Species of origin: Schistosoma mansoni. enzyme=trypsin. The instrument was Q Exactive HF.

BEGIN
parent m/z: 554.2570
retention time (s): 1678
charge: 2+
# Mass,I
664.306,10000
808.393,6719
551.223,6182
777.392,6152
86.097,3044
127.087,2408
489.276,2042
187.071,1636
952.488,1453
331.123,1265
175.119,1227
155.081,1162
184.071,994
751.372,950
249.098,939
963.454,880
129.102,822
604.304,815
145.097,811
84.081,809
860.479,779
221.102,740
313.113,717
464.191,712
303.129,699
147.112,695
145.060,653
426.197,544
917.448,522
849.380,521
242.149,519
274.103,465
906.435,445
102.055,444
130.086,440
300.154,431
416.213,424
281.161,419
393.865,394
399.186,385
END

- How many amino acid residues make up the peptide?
  Residues: 10.

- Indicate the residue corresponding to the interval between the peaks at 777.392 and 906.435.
  The distance between the peaks is 129.043, which fits the residue mass of glutamate (E), 129.043.

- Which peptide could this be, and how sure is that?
  1. GSGEIISC[+57.0215]ER	almost certain, 99%

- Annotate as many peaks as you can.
  175.119 = y1+, 464.191 = y3+, 551.223 = y4+, 664.306 = y5+, 777.392 = y6+, 906.435 = y7+, 963.454 = y8+, 145.060 = b2+, 331.123 = b4+, 184.071 = b3-H2O+, 313.113 = b4-H2O+, 426.197 = b5-H2O+, 303.129 = a4+, 187.071 = internal-GE, 274.103 = internal-SGE, 300.154 = internal-GEI, 86.097 = imm. L/I, 102.055 = imm. E

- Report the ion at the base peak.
  For m/z 664.306, the assignment is y5+: the last 5 residues (ISCER), charge 1+.

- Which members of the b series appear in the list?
  b2 and b4.

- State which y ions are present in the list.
  y1, y3, y4, y5, y6, y7 and y8.